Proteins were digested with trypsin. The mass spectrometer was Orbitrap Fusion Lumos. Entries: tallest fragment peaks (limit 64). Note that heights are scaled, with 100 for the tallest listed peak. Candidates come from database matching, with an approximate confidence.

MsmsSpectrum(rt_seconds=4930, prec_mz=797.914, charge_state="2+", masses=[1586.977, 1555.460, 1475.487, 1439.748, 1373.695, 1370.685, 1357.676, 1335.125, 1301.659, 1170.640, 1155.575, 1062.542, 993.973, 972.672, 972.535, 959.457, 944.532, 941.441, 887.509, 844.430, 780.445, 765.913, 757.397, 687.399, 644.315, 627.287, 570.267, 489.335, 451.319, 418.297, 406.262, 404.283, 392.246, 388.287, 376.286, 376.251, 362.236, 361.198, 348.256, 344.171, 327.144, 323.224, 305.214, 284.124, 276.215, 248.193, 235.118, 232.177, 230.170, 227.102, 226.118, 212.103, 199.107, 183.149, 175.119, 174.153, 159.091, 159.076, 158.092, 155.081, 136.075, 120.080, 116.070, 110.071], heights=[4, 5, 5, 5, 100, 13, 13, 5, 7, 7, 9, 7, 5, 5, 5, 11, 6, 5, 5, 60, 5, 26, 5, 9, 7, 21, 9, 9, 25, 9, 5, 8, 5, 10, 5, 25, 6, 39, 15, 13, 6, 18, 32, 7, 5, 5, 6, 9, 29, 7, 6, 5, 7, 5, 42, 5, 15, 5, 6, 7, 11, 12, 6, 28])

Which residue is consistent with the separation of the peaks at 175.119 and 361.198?
Observed 186.079, residue mass 186.079, matched to tryptophan (W).

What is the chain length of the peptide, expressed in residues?
11 residues in total.

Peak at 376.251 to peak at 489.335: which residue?
Difference 113.084, in line with leucine or isoleucine (L/I) (residue mass 113.084).

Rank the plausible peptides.
1. (tmtpro)-ALM(ox)DSLGPEWR (0.99)

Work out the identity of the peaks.
175.119 y1, 361.198 y2, 644.315 y5, 757.397 y6, 844.430 y7, 959.457 y8, 376.251 b1, 489.335 b2, 158.092 y1-17, 344.171 y2-17, 570.267 y4-17, 627.287 y5-17, 941.441 y8-18, 1155.575 y10-64, 687.399 b4-64, 887.509 b6-64, 944.532 b7-64, 348.256 a1, 765.913 precursor-64(2+), 284.124 int GPE, 159.091 imm(W), 305.214 cleaved tag

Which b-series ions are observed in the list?
b1 and b2.

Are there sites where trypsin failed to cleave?
None present.

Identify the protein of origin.
Mitochondrial import receptor subunit TOM34 (Tomm34, Q9CYG7), residues 131 to 141.